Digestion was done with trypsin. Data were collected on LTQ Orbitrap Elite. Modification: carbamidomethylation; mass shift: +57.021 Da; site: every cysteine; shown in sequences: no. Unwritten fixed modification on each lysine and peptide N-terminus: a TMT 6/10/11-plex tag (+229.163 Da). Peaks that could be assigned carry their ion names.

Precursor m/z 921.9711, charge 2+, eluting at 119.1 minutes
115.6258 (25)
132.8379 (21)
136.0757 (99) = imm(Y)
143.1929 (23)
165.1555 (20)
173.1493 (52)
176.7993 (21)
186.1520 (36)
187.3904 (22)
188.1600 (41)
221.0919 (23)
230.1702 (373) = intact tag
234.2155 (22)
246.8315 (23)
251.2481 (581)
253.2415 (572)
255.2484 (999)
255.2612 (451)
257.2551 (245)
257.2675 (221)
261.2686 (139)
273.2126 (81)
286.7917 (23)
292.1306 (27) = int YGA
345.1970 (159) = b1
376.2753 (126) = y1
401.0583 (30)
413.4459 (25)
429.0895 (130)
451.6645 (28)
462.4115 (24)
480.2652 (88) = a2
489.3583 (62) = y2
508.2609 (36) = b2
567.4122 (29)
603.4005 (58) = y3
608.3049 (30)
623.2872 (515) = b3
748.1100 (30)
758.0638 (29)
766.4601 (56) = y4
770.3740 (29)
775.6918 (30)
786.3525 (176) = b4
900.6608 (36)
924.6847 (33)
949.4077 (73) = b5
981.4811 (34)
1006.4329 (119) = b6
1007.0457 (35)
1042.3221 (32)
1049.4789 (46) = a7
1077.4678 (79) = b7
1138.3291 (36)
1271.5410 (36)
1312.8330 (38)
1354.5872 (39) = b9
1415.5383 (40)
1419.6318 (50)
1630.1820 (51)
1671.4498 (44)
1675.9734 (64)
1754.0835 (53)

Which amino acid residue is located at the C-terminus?
K = lysine.

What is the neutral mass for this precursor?
Neutral mass = 2 × (m/z − 1.00728) = 1841.928 Da.

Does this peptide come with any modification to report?
Negative.

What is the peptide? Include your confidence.
  DYDYYGAYNIK, probability 0.99

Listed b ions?
b1, b2, b3, b4, b5, b6, b7 and b9.

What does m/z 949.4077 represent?
Peak at m/z 949.4077, assigned b5: the first 5 residues (DYDYY), charge 1+.

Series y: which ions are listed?
y1, y2, y3 and y4.

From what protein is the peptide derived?
Sarcosine dehydrogenase, mitochondrial (A0A3Q2E2A2), residues 518 to 528; the same sequence is also encoded elsewhere (other genes: 1).